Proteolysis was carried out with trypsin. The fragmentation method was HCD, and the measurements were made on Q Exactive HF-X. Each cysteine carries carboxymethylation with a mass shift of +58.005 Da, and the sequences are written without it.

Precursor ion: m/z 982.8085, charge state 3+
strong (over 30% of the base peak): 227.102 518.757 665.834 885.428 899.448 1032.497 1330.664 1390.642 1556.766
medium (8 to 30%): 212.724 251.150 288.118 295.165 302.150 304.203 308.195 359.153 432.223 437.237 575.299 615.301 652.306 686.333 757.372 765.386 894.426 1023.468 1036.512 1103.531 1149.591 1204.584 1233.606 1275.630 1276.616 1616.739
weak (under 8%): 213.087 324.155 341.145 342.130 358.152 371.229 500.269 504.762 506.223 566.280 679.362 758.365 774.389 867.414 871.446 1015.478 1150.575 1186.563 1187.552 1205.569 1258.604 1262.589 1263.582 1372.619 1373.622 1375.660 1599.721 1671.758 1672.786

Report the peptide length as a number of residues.
A total of 26 residues.

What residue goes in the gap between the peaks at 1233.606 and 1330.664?
The gap is 97.058, which matches proline (P), residue mass 97.053.

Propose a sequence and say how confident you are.
1. KEIEDAAQFATADPEPPLEELGYHIY (prob. 0.99)

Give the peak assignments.
213.087  internal DP
227.102  internal PE
251.150  internal HI
288.118  internal TAD
295.165  y(2)
308.195  internal PPL
324.155  internal PEP
342.130  internal DPE
358.152  internal GYH
359.153  internal ATAD
371.229  b(3)
432.223  y(3)
437.237  internal EPPL
500.269  b(4)
566.280  internal PPLEE
615.301  b(5)
652.306  y(5)
665.834  y(11)(2+)
679.362  internal PPLEEL
686.333  b(6)
757.372  b(7)
765.386  y(6)
867.414  b(8)-H2O
885.428  b(8)
894.426  y(7)
1015.478  b(9)-NH3
1023.468  y(8)
1032.497  b(9)
1103.531  b(10)
1186.563  b(11)-H2O
1187.552  b(11)-NH3
1204.584  b(11)
1233.606  y(10)
1258.604  b(12)-NH3
1275.630  b(12)
1330.664  y(11)
1372.619  b(13)-H2O
1373.622  b(13)-NH3
1390.642  b(13)
1556.766  y(13)
1599.721  b(15)-NH3
1616.739  b(15)
1671.758  y(14)

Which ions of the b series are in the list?
b3, b4, b5, b6, b7, b8, b9, b10, b11, b12, b13 and b15.

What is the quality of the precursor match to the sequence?
The error is +2.2 ppm relative to the theoretical m/z of 982.8063.